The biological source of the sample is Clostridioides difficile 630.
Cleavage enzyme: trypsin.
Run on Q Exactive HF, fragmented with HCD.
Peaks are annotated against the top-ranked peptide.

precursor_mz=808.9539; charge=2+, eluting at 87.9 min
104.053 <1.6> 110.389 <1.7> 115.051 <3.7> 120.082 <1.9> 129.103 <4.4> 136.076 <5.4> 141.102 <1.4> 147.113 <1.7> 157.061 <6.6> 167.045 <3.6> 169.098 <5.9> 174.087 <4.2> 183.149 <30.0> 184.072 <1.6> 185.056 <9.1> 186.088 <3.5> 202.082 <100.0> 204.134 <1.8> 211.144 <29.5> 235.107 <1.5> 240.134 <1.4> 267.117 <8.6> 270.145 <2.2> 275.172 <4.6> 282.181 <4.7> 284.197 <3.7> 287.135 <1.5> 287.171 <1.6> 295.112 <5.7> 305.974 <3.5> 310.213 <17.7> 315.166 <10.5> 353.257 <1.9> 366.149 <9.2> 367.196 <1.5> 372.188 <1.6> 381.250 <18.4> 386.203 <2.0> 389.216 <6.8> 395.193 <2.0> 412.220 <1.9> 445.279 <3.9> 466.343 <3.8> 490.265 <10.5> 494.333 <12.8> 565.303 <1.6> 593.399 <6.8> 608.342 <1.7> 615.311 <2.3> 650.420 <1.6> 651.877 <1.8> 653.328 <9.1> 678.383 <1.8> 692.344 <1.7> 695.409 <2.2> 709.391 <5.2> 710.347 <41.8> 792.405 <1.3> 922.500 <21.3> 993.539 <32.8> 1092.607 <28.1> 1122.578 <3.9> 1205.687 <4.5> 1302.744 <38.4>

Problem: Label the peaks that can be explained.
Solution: 147.11: y1+, 204.13: y2+, 275.17: y3+, 389.22: y4+, 490.27: y5+, 653.33: y6+, 710.35: y7+, 922.50: y9+, 993.54: y10+, 1092.61: y11+, 1205.69: y12+, 1302.74: y13+, 651.88: y13++, 202.08: b2+, 315.17: b3+, 412.22: b4+, 695.41: b7+, 129.10: y1-H2O+, 372.19: y4-NH3+, 692.34: y7-H2O+, 184.07: b2-H2O+, 185.06: b2-NH3+, 395.19: b4-NH3+, 678.38: b7-NH3+, 174.09: a2+, 287.17: a3+, 183.15: internal IP-CO, 186.09: internal NA, 211.14: internal IP, 284.20: internal IVA, 287.14: internal TNA, 310.21: internal PIV, 381.25: internal PIVA, 494.33: internal PIVAL, 593.40: internal PIVALV, 136.08: immonium Y

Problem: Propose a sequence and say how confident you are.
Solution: SNIPIVALVGYTNAGK
Est. probability: 0.99